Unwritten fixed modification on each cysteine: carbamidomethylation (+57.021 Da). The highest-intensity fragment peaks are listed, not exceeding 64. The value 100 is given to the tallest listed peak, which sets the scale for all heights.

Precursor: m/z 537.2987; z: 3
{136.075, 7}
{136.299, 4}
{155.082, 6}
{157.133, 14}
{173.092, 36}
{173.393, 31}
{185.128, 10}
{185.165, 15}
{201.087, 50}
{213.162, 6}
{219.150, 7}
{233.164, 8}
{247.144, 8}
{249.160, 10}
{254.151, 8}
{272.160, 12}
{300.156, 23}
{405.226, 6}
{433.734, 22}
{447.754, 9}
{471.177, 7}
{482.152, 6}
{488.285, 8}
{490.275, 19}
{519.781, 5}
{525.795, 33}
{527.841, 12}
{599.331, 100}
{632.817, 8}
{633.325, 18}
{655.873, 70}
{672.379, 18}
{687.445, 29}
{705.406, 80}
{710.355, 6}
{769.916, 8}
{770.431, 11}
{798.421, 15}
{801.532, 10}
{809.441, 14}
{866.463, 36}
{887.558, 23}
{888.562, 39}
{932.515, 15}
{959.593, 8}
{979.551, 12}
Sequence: AEVLFALGHQLQQR 99%
Mods: none
Elemental formula: C72H116N22O20
Calculated monoisotopic mass: 1608.8736 Da
Error: +0.4 ppm
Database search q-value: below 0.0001
Protein: Amidohydrolase (FEAC_09210, A0A0D8FWB9)
Location: 197-210
Species: Ferrimicrobium acidiphilum
Precursor neutral mass: 1608.874 Da
Fragment assignments:
| m/z | ion |
|---|---|
| 157.133 | AL-28 internal |
| 173.092 | a2 |
| 185.128 | AL internal |
| 185.165 | VL-28 internal |
| 201.087 | b2 |
| 213.162 | VL internal |
| 272.160 | a3 |
| 300.156 | b3 |
| 405.226 | y6^2 |
| 433.734 | y7^2 |
| 490.275 | y8^2 |
| 525.795 | y9^2 |
| 599.331 | y10^2 |
| 655.873 | y11^2 |
| 672.379 | y5 |
| 705.406 | y12^2 |
| 809.441 | y6 |
| 866.463 | y7 |
| 979.551 | y8 |

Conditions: Species sampled: Ferrimicrobium acidiphilum DSM 19497. Sample details: run type: fraction series; strain: DSM 19497; material: cells; fraction: basic reverse phase fraction 03. The proteins were cleaved with trypsin. Precursors were fragmented using HCD; instrument: Orbitrap Fusion.